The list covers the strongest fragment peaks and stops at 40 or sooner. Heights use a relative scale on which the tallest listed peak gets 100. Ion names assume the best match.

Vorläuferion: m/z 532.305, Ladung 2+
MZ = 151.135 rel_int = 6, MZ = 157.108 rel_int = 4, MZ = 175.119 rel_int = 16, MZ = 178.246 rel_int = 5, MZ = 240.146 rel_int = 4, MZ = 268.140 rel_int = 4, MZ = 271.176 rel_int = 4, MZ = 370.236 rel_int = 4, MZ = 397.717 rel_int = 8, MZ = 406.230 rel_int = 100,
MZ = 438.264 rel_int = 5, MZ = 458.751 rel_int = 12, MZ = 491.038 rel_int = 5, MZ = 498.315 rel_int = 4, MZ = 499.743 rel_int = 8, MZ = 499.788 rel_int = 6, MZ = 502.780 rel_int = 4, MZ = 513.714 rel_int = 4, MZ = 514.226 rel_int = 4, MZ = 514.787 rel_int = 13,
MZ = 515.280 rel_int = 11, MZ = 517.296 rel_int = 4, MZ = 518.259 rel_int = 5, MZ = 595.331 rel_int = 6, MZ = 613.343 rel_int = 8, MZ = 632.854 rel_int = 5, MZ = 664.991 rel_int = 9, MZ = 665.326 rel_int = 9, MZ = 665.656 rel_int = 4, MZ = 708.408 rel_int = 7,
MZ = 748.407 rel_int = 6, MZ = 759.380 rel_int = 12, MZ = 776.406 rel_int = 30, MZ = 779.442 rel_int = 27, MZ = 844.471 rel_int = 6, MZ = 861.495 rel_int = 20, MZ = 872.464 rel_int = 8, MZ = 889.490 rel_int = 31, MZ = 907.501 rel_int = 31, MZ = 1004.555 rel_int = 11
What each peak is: y1 at 175.12, y6 at 708.41, y7 at 779.44, y8 at 907.50, b6 at 613.34, b7 at 776.41, b8 at 889.49, y1-H2O at 157.11, y2-NH3 at 271.18, b2-NH3 at 268.14, b6-H2O at 595.33, b7-NH3 at 759.38, b8-NH3 at 872.46, a7 at 748.41, a8 at 861.50
Match: RQAGLSYIR
Probability: 99%
Mods: none; Formula: C46H78N16O13; Calculated mass: 1062.5934 Da; Matched intensity: 45%; Cleavages seen: 6 of 8; Observed mass: 1062.595 Da; Order not shown by the fragments: G4-S6

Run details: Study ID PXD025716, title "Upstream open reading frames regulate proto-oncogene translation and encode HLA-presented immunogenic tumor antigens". Material from Homo sapiens was analysed. The sample: material: CD34-enriched hematopoietic progenitor cells from mobilized blood; clinical group: benign (no hematological malignancy); extract: HLA class I peptides (W6/32 immunoaffinity); method: nano-LC-MS/MS, Orbitrap Fusion Lumos, CID, positive. The spectra come from peptides that were not subjected to protease digestion. The peptide ions were fragmented by CID.